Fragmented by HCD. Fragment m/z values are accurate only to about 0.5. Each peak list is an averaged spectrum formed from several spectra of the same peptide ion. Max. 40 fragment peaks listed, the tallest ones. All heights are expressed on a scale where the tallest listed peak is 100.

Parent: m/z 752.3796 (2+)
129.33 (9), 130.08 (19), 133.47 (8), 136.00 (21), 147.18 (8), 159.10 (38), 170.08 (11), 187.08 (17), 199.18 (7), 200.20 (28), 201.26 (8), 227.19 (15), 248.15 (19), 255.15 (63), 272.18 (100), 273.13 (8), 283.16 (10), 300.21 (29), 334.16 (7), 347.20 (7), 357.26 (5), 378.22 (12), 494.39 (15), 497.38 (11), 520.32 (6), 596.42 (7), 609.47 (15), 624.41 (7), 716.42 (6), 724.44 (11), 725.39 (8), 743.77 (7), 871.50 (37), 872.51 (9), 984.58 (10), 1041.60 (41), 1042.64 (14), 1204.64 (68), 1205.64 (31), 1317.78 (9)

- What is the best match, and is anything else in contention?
  WLYGIFDDFVTK
Confidence in the match: 99%
Competing matches: none close

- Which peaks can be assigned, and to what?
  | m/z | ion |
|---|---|
| 130.08 | y1-NH3 |
| 136.00 | immonium Y |
| 147.18 | y1 |
| 248.15 | y2 |
| 272.18 | a2 |
| 300.21 | b2 |
| 347.20 | y3 |
| 494.39 | y4 |
| 520.32 | b4 |
| 609.47 | y5 |
| 724.44 | y6 |
| 871.50 | y7 |
| 872.51 | y7 isotope |
| 984.58 | y8 |
| 1041.60 | y9 |
| 1042.64 | y9 isotope |
| 1204.64 | y10 |
| 1205.64 | y10 isotope |
| 1317.78 | y11 |

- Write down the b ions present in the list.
  b2 and b4.

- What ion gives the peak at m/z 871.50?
  What appears at m/z 871.50 is y7, namely the last 7 residues (FDDFVTK), charge 1+.